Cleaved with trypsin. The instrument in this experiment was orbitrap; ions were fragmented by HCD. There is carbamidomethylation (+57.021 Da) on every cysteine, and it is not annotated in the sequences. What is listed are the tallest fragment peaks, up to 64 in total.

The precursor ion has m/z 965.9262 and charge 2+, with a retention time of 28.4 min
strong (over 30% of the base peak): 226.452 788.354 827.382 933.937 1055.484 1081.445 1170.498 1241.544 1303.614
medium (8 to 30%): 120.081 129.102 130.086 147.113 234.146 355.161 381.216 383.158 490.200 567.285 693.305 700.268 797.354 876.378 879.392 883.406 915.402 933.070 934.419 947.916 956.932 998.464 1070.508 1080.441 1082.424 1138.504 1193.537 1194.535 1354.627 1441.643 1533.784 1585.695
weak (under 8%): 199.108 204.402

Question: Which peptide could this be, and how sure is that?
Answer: TPM(ox)GSSLAN(deam)GGNPYGESFK
Posterior probability: 99%

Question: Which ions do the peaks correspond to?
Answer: 1170.498 [y_11+], 1241.544 [y_12+], 827.382 [y_7+], 1055.484 [y_10+], 129.102 [y_1-H2O+], 1441.643 [y_14+], 147.113 [y_1+], 915.402 [y_18++], 1585.695 [y_16+], 490.200 [b_5+], 120.081 [Imm-F], 956.932 [p-H2O++], 381.216 [y_3+], 883.406 [y_18-CH4SO++], 567.285 [y_5+], 1354.627 [y_13+], 876.378 [b_9+], 998.464 [y_9+], 130.086 [y_1-NH3+], 199.108 [b_2+]

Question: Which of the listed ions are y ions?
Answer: y1, y3, y5, y7, y9, y10, y11, y12, y13, y14, y16 and y18.

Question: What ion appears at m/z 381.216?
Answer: Peak m/z 381.216 -> y_3+: the last 3 residues (SFK), charge 1+.